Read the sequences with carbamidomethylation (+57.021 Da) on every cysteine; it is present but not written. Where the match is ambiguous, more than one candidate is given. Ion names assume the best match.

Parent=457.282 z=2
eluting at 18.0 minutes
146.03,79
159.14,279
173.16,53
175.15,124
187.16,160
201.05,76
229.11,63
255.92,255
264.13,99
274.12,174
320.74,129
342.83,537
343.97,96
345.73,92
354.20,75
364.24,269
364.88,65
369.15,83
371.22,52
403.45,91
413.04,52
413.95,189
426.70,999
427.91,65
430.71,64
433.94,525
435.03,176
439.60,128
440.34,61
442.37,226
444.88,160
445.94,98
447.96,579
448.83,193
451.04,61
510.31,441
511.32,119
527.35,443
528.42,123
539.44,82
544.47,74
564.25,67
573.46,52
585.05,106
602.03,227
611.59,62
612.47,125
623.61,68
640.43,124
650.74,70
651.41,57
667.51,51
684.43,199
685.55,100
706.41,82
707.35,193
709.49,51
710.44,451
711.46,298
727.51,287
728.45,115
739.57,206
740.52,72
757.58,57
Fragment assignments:
* 175.15 = y1 +R
* 527.35 = y4 +PRV
* 727.51 = y6 +SL
* 364.24 = y6²⁺
* 413.95 = y7²⁺ +V
* 187.16 = b2 +SV
* 739.57 = b7
* 510.31 = y4-NH3
* 709.49 = y6-H2O
* 710.44 = y6-NH3
* 369.15 = b4-H2O
* 159.14 = a2
* 274.12 = b3 or y2
* 320.74 = y5²⁺ or b6²⁺
* 640.43 = y5 or b6
* 447.96 = precursor-H2O²⁺
* 511.32 = y4-NH3 M+1
* 528.42 = y4 M+1
* 728.45 = y6 M+1
* 740.52 = b7 M+1
Sequence: SVSLPRVR - 99%
Modifications: none
Chemical formula: C39H72N14O11
Source protein: Large ribosomal subunit protein uL5 (rplE, P12877)
Organism: Bacillus subtilis
Observed mass: 912.549 Da
Stretches of unproven order: S3-L4, P5-V7

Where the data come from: Taxon: Bacillus subtilis subsp. subtilis str. 168. Recorded for this sample: strain: 168 trp+; material: cells (intracellular proteins); extract: Lys-C digest; method: LTQ Orbitrap Elite, CID. Spectra were acquired by CID fragmentation. The fragment scans are low resolution (about ±0.5 m/z).